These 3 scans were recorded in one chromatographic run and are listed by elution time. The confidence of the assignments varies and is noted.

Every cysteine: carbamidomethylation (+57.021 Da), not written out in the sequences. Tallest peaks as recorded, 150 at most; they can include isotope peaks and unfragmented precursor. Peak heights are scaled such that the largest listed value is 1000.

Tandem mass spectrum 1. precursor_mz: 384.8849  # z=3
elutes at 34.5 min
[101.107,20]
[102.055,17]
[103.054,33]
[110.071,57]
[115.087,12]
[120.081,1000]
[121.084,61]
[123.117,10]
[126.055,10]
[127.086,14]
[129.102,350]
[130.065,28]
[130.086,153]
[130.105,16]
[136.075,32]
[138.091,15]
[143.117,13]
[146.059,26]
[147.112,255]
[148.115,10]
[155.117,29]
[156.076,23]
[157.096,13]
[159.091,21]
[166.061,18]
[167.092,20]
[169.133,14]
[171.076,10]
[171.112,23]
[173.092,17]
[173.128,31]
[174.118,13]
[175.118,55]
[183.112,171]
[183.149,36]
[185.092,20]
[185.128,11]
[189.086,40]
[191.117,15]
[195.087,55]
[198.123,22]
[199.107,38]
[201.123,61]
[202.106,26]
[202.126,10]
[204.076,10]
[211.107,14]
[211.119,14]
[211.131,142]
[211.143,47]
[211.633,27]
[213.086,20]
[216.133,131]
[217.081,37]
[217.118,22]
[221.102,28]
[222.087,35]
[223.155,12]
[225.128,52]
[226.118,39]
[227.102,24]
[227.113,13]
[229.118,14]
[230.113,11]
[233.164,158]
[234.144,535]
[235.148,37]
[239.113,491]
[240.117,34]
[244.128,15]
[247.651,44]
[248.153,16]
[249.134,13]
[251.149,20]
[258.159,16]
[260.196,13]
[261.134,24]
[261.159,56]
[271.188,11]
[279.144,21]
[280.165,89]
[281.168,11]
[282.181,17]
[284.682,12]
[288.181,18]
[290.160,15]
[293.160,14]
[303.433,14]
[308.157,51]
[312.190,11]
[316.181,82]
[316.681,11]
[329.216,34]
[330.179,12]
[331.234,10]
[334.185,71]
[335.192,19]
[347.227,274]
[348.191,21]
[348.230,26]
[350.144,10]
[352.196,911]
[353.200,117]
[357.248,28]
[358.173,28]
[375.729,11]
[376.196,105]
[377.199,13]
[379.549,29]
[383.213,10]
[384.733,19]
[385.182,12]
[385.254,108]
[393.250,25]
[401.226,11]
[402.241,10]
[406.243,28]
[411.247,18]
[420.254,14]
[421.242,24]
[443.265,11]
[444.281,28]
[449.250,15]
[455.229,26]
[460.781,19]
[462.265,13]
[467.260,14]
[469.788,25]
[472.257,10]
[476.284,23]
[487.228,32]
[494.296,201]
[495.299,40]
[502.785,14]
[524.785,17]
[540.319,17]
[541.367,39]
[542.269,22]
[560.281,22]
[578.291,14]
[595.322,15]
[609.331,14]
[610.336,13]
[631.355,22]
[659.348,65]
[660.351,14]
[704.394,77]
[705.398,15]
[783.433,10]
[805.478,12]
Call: THLPE(-h2o)VFLSK - fairly high
Mods: dehydration on E5 | Bond coverage: 8 of 9 | Organism: Homo sapiens | Order not shown by the fragments: T1-H2
Labelled peaks:
101.107 → imm K
110.071 → imm H
120.081 → imm F
121.084 → imm F iso1
129.102 → y1-H2O
130.086 → y1-NH3
130.105 → y1-H2O iso1
147.112 → y1
148.115 → y1 iso1
173.128 → int LS-CO
174.118 → y3(2+)
183.112 → int E(-h2o)V-CO
183.149 → int LP-CO
201.123 → int LS
202.126 → int LS iso1
211.107 → int E(-h2o)V
211.119 → a2
211.143 → int LP
216.133 → y2-H2O
217.118 → y2-NH3
221.102 → b2-H2O
223.155 → int HL-CO
225.128 → b4(2+)
233.164 → int FL-CO
234.144 → y2
235.148 → y2 iso1
239.113 → b2
240.117 → b2 iso1
247.651 → y4(2+)
248.153 → y4(2+) iso1
251.149 → int HL
261.159 → int FL
288.181 → y5-H2O(2+)
308.157 → int PE(-h2o)V
329.216 → y3-H2O
330.179 → b6(2+)
334.185 → b3-H2O
335.192 → b3-H2O iso1
347.227 → y3
348.191 → int FLS
348.230 → y3 iso1
352.196 → b3
353.200 → b3 iso1
358.173 → int E(-h2o)VF
401.226 → y7(2+)
421.242 → int LPE(-h2o)V
449.250 → b4
455.229 → int PE(-h2o)VF
476.284 → y4-H2O
494.296 → y4
495.299 → y4 iso1
542.269 → b5-H2O
560.281 → b5
631.355 → a6
659.348 → b6
660.351 → b6 iso1
704.394 → y6
705.398 → y6 iso1
783.433 → y7-H2O

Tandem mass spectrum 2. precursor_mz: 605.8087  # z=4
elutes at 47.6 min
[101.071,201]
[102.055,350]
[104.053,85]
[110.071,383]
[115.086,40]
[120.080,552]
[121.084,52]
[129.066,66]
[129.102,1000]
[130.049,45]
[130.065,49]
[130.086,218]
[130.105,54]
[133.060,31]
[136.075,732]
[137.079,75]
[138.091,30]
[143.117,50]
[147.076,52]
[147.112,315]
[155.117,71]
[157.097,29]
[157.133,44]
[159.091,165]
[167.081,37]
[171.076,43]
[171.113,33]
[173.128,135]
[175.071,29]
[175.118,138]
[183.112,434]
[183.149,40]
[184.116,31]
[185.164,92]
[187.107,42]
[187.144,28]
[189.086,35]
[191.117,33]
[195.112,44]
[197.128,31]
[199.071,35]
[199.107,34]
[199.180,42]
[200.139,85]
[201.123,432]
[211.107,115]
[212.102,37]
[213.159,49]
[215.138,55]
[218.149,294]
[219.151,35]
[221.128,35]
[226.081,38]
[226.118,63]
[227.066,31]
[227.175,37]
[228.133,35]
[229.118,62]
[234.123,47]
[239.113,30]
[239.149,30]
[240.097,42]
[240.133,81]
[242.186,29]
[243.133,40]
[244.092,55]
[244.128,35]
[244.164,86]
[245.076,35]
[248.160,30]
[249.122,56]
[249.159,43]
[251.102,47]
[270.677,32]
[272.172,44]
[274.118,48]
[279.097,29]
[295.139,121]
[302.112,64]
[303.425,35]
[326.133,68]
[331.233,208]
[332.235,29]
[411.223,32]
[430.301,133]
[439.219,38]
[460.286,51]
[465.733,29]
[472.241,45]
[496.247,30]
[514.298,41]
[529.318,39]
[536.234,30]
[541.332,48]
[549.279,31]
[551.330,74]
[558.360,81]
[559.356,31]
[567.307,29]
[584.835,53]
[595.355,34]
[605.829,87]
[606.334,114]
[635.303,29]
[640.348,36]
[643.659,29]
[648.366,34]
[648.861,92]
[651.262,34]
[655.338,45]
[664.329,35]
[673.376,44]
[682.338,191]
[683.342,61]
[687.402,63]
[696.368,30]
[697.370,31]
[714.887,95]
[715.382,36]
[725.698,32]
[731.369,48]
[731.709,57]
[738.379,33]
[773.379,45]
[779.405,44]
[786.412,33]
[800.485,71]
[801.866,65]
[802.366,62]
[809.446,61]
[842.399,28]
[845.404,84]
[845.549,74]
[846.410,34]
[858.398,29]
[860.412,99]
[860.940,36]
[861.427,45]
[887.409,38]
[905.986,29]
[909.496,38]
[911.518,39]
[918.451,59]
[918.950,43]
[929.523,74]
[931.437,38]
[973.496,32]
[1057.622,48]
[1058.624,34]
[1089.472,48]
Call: EVDLKDYEDQQKQ(deam)LEQVIAK - high
Mods: deamidation on Q13 | Bond coverage: 15 of 19 | Organism: Homo sapiens | Order not shown by the fragments: E1-V2, D3-L4, D9-Q11
Labelled peaks:
101.071 → imm Q
102.055 → a1
129.102 → y1-H2O
130.086 → y1-NH3
136.075 → imm Y
137.079 → imm Y iso1
147.112 → y1
185.164 → int VI-CO
200.139 → y2-H2O
201.123 → a2
211.107 → b2-H2O
213.159 → int VI
215.138 → int Q(deam)L-CO
218.149 → y2
219.151 → y2 iso1
227.066 → int ED-H2O
228.133 → int QV
229.118 → b2
242.186 → int LK
243.133 → int Q(deam)L
244.092 → int DQ
244.128 → int KD
245.076 → int ED
251.102 → int DY-CO
279.097 → int DY
326.133 → b3-H2O
331.233 → y3
332.235 → y3 iso1
430.301 → y4
439.219 → b4-H2O
472.241 → int DLKD
529.318 → y9(2+)
536.234 → int KDYE
541.332 → y5-NH3
558.360 → y5
567.307 → b5-H2O
584.835 → y10-NH3(2+)
648.366 → y11-H2O(2+)
648.861 → y11-NH3(2+)
655.338 → y16(3+)
682.338 → b6-H2O
683.342 → b6-H2O iso1
687.402 → y6
714.887 → y12(2+)
715.382 → y12(2+) iso1
731.369 → y18(3+)
731.709 → y18(3+) iso1
779.405 → y13(2+)
800.485 → y7
801.866 → b13-H2O(2+)
802.366 → b13-H2O(2+) iso1
845.404 → b7-H2O
846.410 → b7-H2O iso1
860.940 → y14(2+)
911.518 → y8-H2O
918.451 → y15(2+)
918.950 → y15(2+) iso1
929.523 → y8
973.496 → y16-H2O(2+)
1057.622 → y9
1058.624 → y9 iso1
1089.472 → b9-H2O

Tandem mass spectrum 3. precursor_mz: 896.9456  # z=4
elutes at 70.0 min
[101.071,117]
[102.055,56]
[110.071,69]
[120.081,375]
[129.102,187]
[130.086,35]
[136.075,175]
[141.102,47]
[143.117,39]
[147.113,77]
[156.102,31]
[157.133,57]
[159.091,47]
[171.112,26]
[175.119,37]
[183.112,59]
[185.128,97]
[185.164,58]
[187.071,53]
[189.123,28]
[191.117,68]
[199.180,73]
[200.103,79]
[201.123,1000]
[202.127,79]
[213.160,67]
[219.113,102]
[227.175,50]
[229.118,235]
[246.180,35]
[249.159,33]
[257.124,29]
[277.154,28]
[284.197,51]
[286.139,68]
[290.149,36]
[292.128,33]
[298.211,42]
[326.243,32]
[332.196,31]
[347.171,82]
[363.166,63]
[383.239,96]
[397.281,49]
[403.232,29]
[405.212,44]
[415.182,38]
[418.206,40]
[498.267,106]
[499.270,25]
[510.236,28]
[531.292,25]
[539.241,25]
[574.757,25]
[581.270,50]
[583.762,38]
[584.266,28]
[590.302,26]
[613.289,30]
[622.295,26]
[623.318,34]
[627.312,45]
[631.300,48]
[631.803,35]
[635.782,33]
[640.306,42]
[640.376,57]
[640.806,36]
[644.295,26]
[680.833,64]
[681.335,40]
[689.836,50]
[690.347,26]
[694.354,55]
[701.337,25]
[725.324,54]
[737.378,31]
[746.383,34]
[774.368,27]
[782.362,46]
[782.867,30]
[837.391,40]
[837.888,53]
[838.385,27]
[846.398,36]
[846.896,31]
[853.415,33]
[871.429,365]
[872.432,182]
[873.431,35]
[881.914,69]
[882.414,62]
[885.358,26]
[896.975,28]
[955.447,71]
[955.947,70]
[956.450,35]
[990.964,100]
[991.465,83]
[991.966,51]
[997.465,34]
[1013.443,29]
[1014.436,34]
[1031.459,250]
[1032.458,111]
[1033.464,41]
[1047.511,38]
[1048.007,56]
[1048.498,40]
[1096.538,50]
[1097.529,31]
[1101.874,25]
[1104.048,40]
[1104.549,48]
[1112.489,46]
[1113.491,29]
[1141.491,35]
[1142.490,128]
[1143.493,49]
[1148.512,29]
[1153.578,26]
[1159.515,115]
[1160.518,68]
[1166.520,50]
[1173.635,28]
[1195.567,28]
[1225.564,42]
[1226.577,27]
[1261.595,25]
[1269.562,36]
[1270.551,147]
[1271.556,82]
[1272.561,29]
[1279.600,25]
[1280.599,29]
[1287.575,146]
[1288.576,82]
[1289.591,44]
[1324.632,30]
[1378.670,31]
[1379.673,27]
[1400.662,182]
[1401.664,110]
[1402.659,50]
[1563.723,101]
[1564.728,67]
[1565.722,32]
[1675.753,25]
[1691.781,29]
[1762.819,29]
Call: DLGEENFK(hex)ALVLIAFAQYLQQCPFEDHVK - medium
Labelled peaks:
101.071 → imm Q
102.055 → imm E
110.071 → imm H
120.081 → imm F
129.102 → y1-H2O
130.086 → y1-NH3
136.075 → imm Y
143.117 → int LG-CO
147.113 → y1
157.133 → int AL-CO
171.112 → int LG
185.128 → int AL
185.164 → int LV-CO
187.071 → int GE
191.117 → int AF-CO
199.180 → int LI-CO
200.103 → int AQ
201.123 → a2
202.127 → a2 iso1
213.160 → int LV
219.113 → int AF
227.175 → int LI
229.118 → b2
246.180 → y2
249.159 → int YL-CO
257.124 → int QQ
277.154 → int YL
284.197 → int ALV
286.139 → b3
290.149 → int AFA
292.128 → int QY
298.211 → int LIA
326.243 → int LVL
332.196 → int IAF
347.171 → int FAQ
363.166 → int AQY
383.239 → y3
397.281 → int ALVL
403.232 → int IAFA
405.212 → int QYL
415.182 → b4
418.206 → int AFAQ
498.267 → y4
499.270 → y4 iso1
510.236 → int FAQY
539.241 → b8-H2O(2+)
574.757 → b9-H2O(2+)
583.762 → b9(2+)
584.266 → b9(2+) iso1
627.312 → y5
631.300 → b10-H2O(2+)
631.803 → b10-H2O(2+) iso1
635.782 → y10-NH3(2+)
640.306 → b10(2+)
640.806 → b10(2+) iso1
644.295 → y10(2+)
680.833 → b11-H2O(2+)
681.335 → b11-H2O(2+) iso1
689.836 → b11(2+)
725.324 → int PFEDHV
737.378 → b12-H2O(2+)
746.383 → b12(2+)
782.362 → y12(2+)
782.867 → y12(2+) iso1
837.391 → y13-H2O(2+)
837.888 → y13-NH3(2+)
838.385 → y13-NH3(2+) iso1
846.398 → y13(2+)
846.896 → y13(2+) iso1
853.415 → y7-H2O
871.429 → y7
872.432 → y7 iso1
873.431 → y7 iso2
881.914 → y14(2+)
882.414 → y14(2+) iso1
955.447 → y15(2+)
955.947 → y15(2+) iso1
956.450 → y15(2+) iso2
990.964 → y16(2+)
991.465 → y16(2+) iso1
991.966 → y16(2+) iso2
1013.443 → y8-H2O
1014.436 → y8-NH3
1031.459 → y8
1032.458 → y8 iso1
1033.464 → y8 iso2
1047.511 → y17(2+)
1048.007 → y17(2+) iso1
1104.048 → y18(2+)
1104.549 → y18(2+) iso1
1142.490 → y9-NH3
1143.493 → y9-NH3 iso1
1148.512 → b9-H2O
1153.578 → y19(2+)
1159.515 → y9
1160.518 → y9 iso1
1166.520 → b9
1261.595 → b10-H2O
1269.562 → y10-H2O
1270.551 → y10-NH3
1271.556 → y10-NH3 iso1
1272.561 → y10-NH3 iso2
1279.600 → b10
1280.599 → b10 iso1
1287.575 → y10
1288.576 → y10 iso1
1378.670 → b11
1379.673 → b11 iso1
1400.662 → y11
1401.664 → y11 iso1
1402.659 → y11 iso2
1563.723 → y12
1564.728 → y12 iso1
1565.722 → y12 iso2
1691.781 → y13
1762.819 → y14

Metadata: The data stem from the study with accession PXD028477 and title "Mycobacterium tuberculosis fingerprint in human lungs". The study's record names Homo sapiens and Mycobacterium tuberculosis H37Rv. Proof-of-concept study testing whether pulmonary tuberculosis can be diagnosed from exhaled breath condensate (EBC) by detecting Mycobacterium tuberculosis lipids, lipoarabinomannan and proteins. Label-free proteomics compared individual EBCs from smear-positive adult TB patients and culture- or smear-positive children with healthy adults, healthy children and adults with bacterial pneumonia, and followed some children during anti-TB treatment. The sample: material: exhaled breath condensate; extract: total protein, trypsin digest. enzyme=trypsin. Instrument for these spectra: Q Exactive HF-X.